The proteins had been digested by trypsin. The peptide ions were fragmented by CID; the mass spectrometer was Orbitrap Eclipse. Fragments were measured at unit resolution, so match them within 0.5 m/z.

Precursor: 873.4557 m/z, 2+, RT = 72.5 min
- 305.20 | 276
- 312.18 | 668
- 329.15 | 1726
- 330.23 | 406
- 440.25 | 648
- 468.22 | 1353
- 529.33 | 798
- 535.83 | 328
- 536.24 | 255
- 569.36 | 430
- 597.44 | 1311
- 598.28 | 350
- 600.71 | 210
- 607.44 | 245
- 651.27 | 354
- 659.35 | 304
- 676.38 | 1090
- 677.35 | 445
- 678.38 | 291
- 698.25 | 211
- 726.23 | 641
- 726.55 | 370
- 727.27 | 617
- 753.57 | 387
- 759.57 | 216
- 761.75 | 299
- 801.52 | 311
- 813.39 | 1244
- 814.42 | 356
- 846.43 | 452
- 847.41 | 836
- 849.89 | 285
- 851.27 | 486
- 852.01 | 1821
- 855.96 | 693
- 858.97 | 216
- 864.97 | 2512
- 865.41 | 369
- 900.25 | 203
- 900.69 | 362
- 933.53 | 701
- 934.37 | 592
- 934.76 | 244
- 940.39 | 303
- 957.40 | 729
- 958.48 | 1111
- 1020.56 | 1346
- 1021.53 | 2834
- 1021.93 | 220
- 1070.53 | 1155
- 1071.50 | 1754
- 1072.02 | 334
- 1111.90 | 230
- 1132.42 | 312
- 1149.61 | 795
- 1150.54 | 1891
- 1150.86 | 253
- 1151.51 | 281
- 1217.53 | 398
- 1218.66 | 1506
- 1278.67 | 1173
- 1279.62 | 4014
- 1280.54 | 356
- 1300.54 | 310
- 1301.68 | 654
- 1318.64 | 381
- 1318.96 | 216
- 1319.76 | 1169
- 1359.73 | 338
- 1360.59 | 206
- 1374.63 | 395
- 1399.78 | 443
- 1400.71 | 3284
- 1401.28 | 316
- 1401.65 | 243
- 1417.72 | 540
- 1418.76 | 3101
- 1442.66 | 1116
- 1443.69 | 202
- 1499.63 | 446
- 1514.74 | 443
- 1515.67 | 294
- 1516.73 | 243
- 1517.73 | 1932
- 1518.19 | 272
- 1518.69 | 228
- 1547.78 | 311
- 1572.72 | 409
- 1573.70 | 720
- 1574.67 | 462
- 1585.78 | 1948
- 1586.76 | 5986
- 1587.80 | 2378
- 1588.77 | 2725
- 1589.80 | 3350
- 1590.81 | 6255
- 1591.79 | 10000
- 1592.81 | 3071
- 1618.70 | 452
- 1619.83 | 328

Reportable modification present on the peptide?
The answer is yes: a TMTpro tag on the N-terminus.

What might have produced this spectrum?
[+304.2071]-YEESSGIFTVPGR, 99%

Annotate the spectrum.
- 312.18: y3-NH3
- 329.15: y3
- 440.25: a1
- 468.22: b1
- 529.33: y5
- 569.36: a2
- 597.44: b2
- 598.28: b2 M+1
- 659.35: y6-NH3
- 676.38: y6
- 677.35: y6 M+1
- 813.39: b4
- 814.42: b4 M+1
- 846.43: y8
- 933.53: y9
- 957.40: b6
- 1020.56: y10
- 1070.53: b7
- 1149.61: y11
- 1217.53: b8
- 1278.67: y12
- 1300.54: b9-H2O
- 1318.64: b9
- 1399.78: b10-H2O
- 1417.72: b10
- 1514.74: b11
- 1515.67: b11 M+1

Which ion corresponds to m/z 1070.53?
Ion: b7. m/z: 1070.53. Corresponds to the first 7 residues (YEESSGI), charge 1+.

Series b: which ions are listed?
b1, b2, b4, b6, b7, b8, b9, b10 and b11.